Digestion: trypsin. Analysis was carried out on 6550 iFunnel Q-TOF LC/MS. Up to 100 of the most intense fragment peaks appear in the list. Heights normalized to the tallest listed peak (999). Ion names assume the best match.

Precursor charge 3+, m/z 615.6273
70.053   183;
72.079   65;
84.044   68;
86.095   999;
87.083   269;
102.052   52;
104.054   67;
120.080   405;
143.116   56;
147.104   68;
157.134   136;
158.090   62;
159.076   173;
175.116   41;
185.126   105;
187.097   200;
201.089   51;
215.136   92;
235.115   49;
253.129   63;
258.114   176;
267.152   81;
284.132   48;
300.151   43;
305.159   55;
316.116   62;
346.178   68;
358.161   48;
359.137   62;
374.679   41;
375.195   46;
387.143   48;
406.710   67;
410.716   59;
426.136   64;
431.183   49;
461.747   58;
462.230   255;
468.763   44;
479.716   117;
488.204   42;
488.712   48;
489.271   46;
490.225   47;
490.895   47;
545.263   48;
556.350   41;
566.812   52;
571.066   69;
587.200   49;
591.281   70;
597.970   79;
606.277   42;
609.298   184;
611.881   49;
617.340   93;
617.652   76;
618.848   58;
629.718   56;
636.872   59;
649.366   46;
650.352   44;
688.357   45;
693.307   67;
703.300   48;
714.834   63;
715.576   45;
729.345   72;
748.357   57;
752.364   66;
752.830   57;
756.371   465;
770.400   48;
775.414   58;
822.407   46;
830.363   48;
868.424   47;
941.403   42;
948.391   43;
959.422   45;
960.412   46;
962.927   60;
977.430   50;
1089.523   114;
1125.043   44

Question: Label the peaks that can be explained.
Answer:
84.044 immonium E-H2O
86.095 immonium L/I
120.080 immonium F
158.090 y1-NH3
159.076 a2
175.116 y1
305.159 y5++
375.195 y3
387.143 b4
462.230 y4
488.204 b5
591.281 y5-H2O
609.298 y5
748.357 b7
756.371 y6
959.422 b9-NH3
1089.523 b10

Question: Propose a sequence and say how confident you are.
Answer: DAAETLFNNLFFSAER, probability 0.99

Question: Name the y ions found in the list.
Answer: y1, y3, y4, y5 and y6.